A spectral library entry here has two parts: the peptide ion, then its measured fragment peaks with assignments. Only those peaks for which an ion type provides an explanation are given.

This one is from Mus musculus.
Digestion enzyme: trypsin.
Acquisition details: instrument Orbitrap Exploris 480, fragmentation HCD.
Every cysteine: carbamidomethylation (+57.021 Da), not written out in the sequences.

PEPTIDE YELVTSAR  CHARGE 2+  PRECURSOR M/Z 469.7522
```
| 136.076 | 100 | immonium Y;
| 175.119 | 28 | y1;
| 265.119 | 58 | a2;
| 293.114 | 59 | b2;
| 333.192 | 25 | y3;
| 434.237 | 36 | y4;
| 533.306 | 45 | y5;
| 646.389 | 100 | y6;
| 764.375 | 98 | b7
```
Certainty: fairly confident

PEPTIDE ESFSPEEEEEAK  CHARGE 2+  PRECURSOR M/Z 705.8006
```
| 120.081 | 52 | immonium F;
| 129.102 | 21 | y1-H2O;
| 147.112 | 9 | y1;
| 199.070 | 10 | b2-H2O;
| 207.113 | 13 | int(SF-CO);
| 217.081 | 9 | b2;
| 218.148 | 7 | y2;
| 227.102 | 6 | int(PE);
| 235.106 | 8 | int(SF);
| 346.137 | 18 | b3-H2O;
| 364.149 | 7 | b3;
| 433.167 | 11 | b4-H2O;
| 476.231 | 5 | y4;
| 480.711 | 52 | y8²⁺;
| 524.222 | 10 | y9²⁺;
| 605.269 | 9 | y5;
| 734.317 | 13 | y6;
| 743.268 | 7 | int(PEEEEE);
| 863.357 | 10 | y7;
| 942.407 | 6 | y8-H2O;
| 960.416 | 100 | y8;
| 1047.450 | 35 | y9;
| 1194.518 | 11 | y10
```
Certainty: confident

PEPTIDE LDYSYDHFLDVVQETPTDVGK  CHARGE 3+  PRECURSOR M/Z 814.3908
```
| 120.081 | 10 | immonium F;
| 129.102 | 15 | y1-H2O;
| 136.076 | 45 | immonium Y;
| 147.113 | 9 | y1;
| 201.124 | 16 | a2;
| 204.135 | 29 | y2;
| 228.135 | 19 | int(VQ);
| 229.118 | 26 | b2;
| 258.110 | 14 | int(QE);
| 303.204 | 22 | y3;
| 308.669 | 16 | y6²⁺;
| 314.134 | 17 | int(PTD);
| 413.203 | 10 | int(PTDV);
| 470.227 | 8 | int(PTDVG);
| 478.739 | 23 | y9-H2O²⁺;
| 598.321 | 8 | y6-H2O;
| 616.331 | 100 | y6;
| 635.275 | 29 | b10²⁺;
| 684.812 | 9 | b11²⁺;
| 717.379 | 63 | y7;
| 828.407 | 17 | y8-H2O;
| 846.422 | 62 | y8;
| 894.365 | 14 | b7;
| 956.463 | 19 | y9-H2O;
| 957.457 | 52 | y9-NH3;
| 974.481 | 59 | y9;
| 1041.439 | 36 | b8;
| 1073.555 | 21 | y10;
| 1154.519 | 17 | b9;
| 1269.542 | 79 | b10;
| 1368.614 | 79 | b11;
| 1467.685 | 35 | b12
```
Certainty: confident

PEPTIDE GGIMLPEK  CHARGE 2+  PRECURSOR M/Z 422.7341
```
| 115.050 | 4 | b2;
| 129.103 | 12 | y1-H2O;
| 130.086 | 4 | y1-NH3;
| 147.113 | 9 | y1;
| 200.140 | 9 | a3;
| 228.134 | 18 | b3;
| 276.157 | 5 | y2;
| 355.200 | 4 | y3-H2O;
| 359.175 | 5 | b4;
| 373.211 | 100 | y3;
| 486.292 | 30 | y4;
| 617.334 | 52 | y5;
| 730.418 | 4 | y6
```
Certainty: confident